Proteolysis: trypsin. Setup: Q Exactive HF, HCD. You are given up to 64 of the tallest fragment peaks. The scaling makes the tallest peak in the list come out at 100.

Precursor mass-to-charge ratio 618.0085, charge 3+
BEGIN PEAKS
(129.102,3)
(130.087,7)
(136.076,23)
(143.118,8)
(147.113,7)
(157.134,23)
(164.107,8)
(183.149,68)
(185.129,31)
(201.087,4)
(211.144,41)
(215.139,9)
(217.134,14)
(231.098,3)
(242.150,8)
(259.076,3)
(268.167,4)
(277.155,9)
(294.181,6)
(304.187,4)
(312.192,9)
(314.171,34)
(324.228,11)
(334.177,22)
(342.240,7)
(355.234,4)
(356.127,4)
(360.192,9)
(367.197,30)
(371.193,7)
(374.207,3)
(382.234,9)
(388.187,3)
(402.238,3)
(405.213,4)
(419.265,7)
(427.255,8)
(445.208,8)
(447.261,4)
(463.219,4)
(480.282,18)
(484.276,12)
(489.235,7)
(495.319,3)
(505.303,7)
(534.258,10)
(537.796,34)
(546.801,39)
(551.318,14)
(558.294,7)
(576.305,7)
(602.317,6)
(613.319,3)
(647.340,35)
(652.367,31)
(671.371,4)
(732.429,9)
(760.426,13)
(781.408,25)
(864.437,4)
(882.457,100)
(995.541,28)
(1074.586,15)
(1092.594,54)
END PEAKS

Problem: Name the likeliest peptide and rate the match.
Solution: LAELYGIPLTETAIGYK 0.99

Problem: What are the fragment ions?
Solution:
ion	m/z
y1-H2O	129.102
y1-NH3	130.087
imm. Y	136.076
y1	147.113
a2	157.134
int(IP-CO)	183.149
b2	185.129
int(AE)	201.087
int(IP)	211.144
int(LT)	215.139
int(TE)	231.098
int(AIG)	242.150
int(GIP)	268.167
int(LY)	277.155
int(PLT-H2O)	294.181
int(PLT)	312.192
b3	314.171
int(IPL)	324.228
int(LYG)	334.177
y3	367.197
int(AIGY)	405.213
b4	427.255
int(LYGI)	447.261
int(ELYG)	463.219
y4	480.282
y10-H2O^2	537.796
y10^2	546.801
y5	551.318
int(PLTETA)	613.319
b6	647.340
y6	652.367
a7	732.429
b7	760.426
y7	781.408
y8	882.457
y9	995.541
y10-H2O	1074.586
y10	1092.594

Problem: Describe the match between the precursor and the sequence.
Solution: Error +0.4 ppm vs. calculated m/z 618.0083.

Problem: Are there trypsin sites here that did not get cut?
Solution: Count: 0.

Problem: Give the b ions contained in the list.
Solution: b2, b3, b4, b6 and b7.